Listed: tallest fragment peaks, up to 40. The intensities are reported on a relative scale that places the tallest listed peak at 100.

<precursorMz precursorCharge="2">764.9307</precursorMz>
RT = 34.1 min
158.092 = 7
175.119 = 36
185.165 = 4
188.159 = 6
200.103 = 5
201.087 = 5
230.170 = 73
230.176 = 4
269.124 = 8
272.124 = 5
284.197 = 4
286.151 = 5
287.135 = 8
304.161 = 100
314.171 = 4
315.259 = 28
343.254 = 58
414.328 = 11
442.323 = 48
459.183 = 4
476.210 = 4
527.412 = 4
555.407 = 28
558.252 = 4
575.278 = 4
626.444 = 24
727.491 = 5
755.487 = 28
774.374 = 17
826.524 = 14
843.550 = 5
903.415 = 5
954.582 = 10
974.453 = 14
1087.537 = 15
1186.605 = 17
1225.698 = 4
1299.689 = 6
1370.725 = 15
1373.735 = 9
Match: [TMT6plex]-LVIAEAQVGDER, 99%
Chemical formula: C63[13C]4H114N17[15N]O22
Calculated mass: 1527.8460 Da
Intensity explained: 92%
Backbone bonds with an ion: 10 of 11
Protein's organism: Rattus norvegicus
Precursor neutral mass: 1527.847 Da
Order not shown by the fragments: G9-D10
Annotation: [(175.119, "y1"), (304.161, "y2"), (476.210, "y4"), (575.278, "y5"), (774.374, "y7"), (903.415, "y8"), (974.453, "y9"), (1087.537, "y10"), (1186.605, "y11"), (343.254, "b1"), (442.323, "b2"), (555.407, "b3"), (626.444, "b4"), (755.487, "b5"), (826.524, "b6"), (954.582, "b7"), (1225.698, "b10"), (158.092, "y1-NH3"), (286.151, "y2-H2O"), (287.135, "y2-NH3"), (459.183, "y4-NH3"), (558.252, "y5-NH3"), (315.259, "a1"), (414.328, "a2"), (527.412, "a3"), (727.491, "a5"), (200.103, "int(AQ)"), (201.087, "int(AE)"), (272.124, "int(AEA)"), (284.197, "int(VIA)"), (314.171, "int(IAE)"), (230.170, "tag ion")]

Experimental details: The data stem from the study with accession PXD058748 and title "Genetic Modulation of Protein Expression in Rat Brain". The sample analysed here came from Rattus norvegicus. Sample conditions: material: whole brain. Protease for the digest: trypsin. How were the spectra acquired? On Orbitrap Fusion, using HCD.